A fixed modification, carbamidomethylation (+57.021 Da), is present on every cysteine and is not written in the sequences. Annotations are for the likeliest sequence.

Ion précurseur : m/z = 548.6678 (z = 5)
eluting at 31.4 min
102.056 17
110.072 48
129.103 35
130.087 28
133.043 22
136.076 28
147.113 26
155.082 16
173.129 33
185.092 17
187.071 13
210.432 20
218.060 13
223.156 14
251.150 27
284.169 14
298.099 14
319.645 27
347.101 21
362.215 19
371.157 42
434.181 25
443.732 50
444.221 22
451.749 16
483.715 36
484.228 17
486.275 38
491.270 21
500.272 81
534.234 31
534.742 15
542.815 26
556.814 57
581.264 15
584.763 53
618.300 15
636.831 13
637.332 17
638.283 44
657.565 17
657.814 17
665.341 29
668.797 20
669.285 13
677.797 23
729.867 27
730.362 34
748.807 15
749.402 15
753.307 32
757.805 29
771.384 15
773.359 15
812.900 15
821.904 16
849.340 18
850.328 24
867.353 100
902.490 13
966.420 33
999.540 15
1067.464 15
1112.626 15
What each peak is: 147.113 is y1 | 284.169 is y2 | 581.264 is y4 | 638.283 is y5 | 319.645 is y5++ | 753.307 is y6 | 867.353 is y7 | 434.181 is y7++ | 966.420 is y8 | 483.715 is y8++ | 1067.464 is y9 | 534.234 is y9++ | 584.763 is y10++ | 677.797 is y12++ | 757.805 is y13++ | 749.402 is b7 | 999.540 is b9 | 500.272 is b9++ | 1112.626 is b10 | 556.814 is b10++ | 129.103 is y1-H2O | 130.087 is y1-NH3 | 849.340 is y7-H2O | 850.328 is y7-NH3 | 668.797 is y12-H2O++ | 669.285 is y12-NH3++ | 748.807 is y13-H2O++ | 491.270 is b9-H2O++ | 155.082 is PG internal | 187.071 is GE internal | 218.060 is CG internal | 223.156 is HI-CO internal | 251.150 is HI internal | 298.099 is HC internal | 347.101 is CGE internal | 371.157 is PGTD internal | 102.056 is Imm-E | 110.072 is Imm-H | 133.043 is Imm-C(cam)
Rank 1: IPGTDKHIHLICGETTVNDGHCHK
Posterior probability: 0.99
Cleavages seen: 14 of 23; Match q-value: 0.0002; Species: Clostridioides difficile; Order not shown by the fragments: I1-H7, I8-H9, G13-E14, H21-C22

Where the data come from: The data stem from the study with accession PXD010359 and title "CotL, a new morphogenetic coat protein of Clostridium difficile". The biological material was derived from Clostridioides difficile 630. Experimental condition: strain: 630; material: spores; extract: total spore proteins, urea 8 M. The protease here was trypsin. Spectra from Q Exactive HF, fragmentation method HCD.